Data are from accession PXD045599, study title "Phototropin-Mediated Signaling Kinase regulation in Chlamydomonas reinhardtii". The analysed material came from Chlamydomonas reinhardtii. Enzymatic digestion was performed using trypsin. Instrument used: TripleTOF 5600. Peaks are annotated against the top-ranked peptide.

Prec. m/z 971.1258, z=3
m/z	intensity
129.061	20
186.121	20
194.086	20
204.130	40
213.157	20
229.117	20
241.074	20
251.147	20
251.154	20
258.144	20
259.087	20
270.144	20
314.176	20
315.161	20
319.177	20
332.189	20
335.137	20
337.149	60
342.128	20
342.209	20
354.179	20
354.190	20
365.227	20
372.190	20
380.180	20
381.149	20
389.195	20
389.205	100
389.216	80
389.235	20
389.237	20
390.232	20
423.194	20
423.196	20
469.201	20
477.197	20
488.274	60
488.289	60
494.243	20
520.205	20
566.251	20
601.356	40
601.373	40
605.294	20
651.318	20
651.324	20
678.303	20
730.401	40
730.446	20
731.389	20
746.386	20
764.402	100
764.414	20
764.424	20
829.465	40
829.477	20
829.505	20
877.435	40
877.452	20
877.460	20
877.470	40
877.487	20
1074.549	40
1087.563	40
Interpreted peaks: 332.189 (y3), 389.216 (y4), 488.289 (y5), 601.373 (y6), 730.401 (y7), 829.477 (y8), 1087.563 (y10), 251.147 (b2), 423.196 (b4), 651.318 (b6), 764.402 (b7), 877.470 (b8), 315.161 (y3-NH3), 372.190 (y4-NH3), 746.386 (b7-H2O), 1074.549 (b11-H3PO4), 678.303 (b14-H3PO4++)
ID: HLGDLDLLGS[+79.9663]AGS[+79.9663]GLEEEEVELVGQGK, 99%
Elemental formula: C117H193N31O51P2 | Explained intensity: 34% | Backbone bonds with an ion: 12 of 26 | Protein: 1,4-alpha-glucan branching enzyme (CHLRE_08g373450v5, A0A2K3DHJ2) | Residues: 220-246 | Species: Chlamydomonas reinhardtii | Measured neutral mass: 2910.356 Da